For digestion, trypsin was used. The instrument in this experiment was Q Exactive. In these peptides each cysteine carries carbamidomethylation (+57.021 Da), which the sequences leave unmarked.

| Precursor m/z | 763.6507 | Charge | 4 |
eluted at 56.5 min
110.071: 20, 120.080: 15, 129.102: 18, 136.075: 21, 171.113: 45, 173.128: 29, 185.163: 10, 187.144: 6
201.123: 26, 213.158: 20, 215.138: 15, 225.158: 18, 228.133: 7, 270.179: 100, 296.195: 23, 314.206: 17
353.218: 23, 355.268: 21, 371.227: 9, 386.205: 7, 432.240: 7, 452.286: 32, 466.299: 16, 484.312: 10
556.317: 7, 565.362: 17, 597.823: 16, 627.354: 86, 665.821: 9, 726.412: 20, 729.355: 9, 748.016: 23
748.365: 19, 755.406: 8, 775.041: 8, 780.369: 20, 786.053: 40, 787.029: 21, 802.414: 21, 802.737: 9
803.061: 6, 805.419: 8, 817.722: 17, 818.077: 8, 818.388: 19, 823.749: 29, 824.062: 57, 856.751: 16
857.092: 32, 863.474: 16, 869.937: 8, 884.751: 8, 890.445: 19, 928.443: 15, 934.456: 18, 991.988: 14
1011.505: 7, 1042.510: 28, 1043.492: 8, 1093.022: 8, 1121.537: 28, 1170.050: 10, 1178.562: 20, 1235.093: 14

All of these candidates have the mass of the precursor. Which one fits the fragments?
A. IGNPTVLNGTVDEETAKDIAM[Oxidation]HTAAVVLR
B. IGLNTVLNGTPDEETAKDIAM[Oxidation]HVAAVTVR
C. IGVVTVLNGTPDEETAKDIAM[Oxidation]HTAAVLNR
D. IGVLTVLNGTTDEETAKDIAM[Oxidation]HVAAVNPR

Answer: D
The matched b and y ions number 2 for A, 1 for B, 2 for C and 23 for D.

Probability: 99%
Interpreted peaks: 110.071 = immonium H, 171.113 = b2, 173.128 = internal-TV-CO, 185.163 = internal-VL-CO, 187.144 = internal-LT-CO, 201.123 = internal-TV, 213.158 = internal-VL, 215.138 = internal-LT, 228.133 = internal-LN, 270.179 = b3, 296.195 = internal-VLT-H2O, 314.206 = internal-VLT, 371.227 = internal-GVLT, 386.205 = y3, 432.240 = y8^2, 466.299 = b5-H2O, 484.312 = b5, 556.317 = y5, 565.362 = b6-H2O, 597.823 = y11^2, 627.354 = y6, 726.412 = y7, 748.016 = y21^3, 786.053 = y22^3, 805.419 = y15^2, 823.749 = y23^3, 856.751 = y24^3, 857.092 = y24^3+i, 863.474 = y8, 869.937 = y16^2, 890.445 = y25^3, 934.456 = y17^2, 991.988 = y18^2, 1042.510 = y19^2, 1093.022 = y20^2, 1121.537 = y21^2, 1170.050 = y22-NH3^2, 1178.562 = y22^2, 1235.093 = y23^2